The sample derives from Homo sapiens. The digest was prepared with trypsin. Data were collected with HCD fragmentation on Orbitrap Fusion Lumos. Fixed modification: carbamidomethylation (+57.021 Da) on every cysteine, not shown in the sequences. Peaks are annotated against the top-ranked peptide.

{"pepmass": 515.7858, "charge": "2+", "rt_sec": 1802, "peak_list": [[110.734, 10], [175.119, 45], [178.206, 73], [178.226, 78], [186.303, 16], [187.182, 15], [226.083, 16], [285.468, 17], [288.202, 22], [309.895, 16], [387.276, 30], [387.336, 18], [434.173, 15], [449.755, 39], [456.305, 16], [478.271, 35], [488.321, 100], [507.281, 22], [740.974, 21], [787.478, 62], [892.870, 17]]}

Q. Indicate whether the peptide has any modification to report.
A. Yes. To report: a diglycine remnant of ubiquitin on K4.

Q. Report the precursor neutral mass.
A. By the relation M = (m/z − 1.00728) × 2, M is 1029.557 Da.

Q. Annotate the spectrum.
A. 175.119 y1 +R, 288.202 y2 +I, 488.321 y4 +TV, 787.478 y6 +GK[GG], 226.083 b2-H2O

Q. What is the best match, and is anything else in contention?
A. ENGK[GG]TVIR
Conf.: 99%
Alternatives: none

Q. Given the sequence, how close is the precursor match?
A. The calculated value is m/z 515.7856, and the resulting error is +0.3 ppm.

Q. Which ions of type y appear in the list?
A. y1, y2, y4 and y6.

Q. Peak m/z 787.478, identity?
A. The identity of the m/z 787.478 peak is y6: the last 6 residues (GKTVIR), charge 1+.

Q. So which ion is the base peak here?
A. Assignment for m/z 488.321: y4, i.e. the last 4 residues (TVIR), charge 1+.